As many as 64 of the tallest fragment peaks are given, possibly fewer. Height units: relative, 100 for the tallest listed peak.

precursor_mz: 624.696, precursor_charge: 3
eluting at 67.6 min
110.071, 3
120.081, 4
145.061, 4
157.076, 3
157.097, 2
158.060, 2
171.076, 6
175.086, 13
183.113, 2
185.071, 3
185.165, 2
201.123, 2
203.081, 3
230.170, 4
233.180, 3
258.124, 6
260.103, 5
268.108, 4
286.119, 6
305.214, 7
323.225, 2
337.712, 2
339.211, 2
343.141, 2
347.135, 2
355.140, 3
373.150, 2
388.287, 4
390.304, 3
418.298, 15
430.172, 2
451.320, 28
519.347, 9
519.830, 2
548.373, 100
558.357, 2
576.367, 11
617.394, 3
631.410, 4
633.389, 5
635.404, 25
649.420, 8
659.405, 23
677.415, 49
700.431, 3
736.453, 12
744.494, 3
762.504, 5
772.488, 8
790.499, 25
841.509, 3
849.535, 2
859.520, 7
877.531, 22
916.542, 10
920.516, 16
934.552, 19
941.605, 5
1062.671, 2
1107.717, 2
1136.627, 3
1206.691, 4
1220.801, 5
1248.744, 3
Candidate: (+304.21)-LTGTLSGW(+15.99)TSPK(+304.21)
Confidence: good
Formula: C72[13C]14H140N16[15N]4O25 | Share of listed intensity explained: 78% | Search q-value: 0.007 | Source protein: Aconitate hydratase, mitochondrial (Aco2, Q9ER34) | Neutral mass: 1871.066 Da
Peak assignments: 145.061 [internal-SG], 183.113 [internal-LS-H2O], 201.123 [internal-LS], 260.103 [internal-GW(+15.99)], 305.214 [whole tag], 347.135 [internal-SGW(+15.99)], 390.304 [a1], 418.298 [b1], 451.320 [y1], 519.347 [b2], 548.373 [y2], 558.357 [b3-H2O], 576.367 [b3], 617.394 [y3-H2O], 635.404 [y3], 649.420 [a4], 659.405 [b4-H2O], 677.415 [b4], 736.453 [y4], 762.504 [a5], 772.488 [b5-H2O], 790.499 [b5], 849.535 [a6], 859.520 [b6-H2O], 877.531 [b6], 916.542 [b7-H2O], 920.516 [y5-H2O], 934.552 [b7], 1136.627 [b8]

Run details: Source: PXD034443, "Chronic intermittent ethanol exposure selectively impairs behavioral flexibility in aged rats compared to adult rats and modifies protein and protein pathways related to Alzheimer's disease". This sample is of Rattus norvegicus origin. Recorded for this sample: material: hippocampus; time: young adult (8 weeks old at start); tmt mix: ethanol gavage and water gavage rats; fraction: 18. Proteolytic enzyme: trypsin. The instrument in this experiment was Q Exactive HF.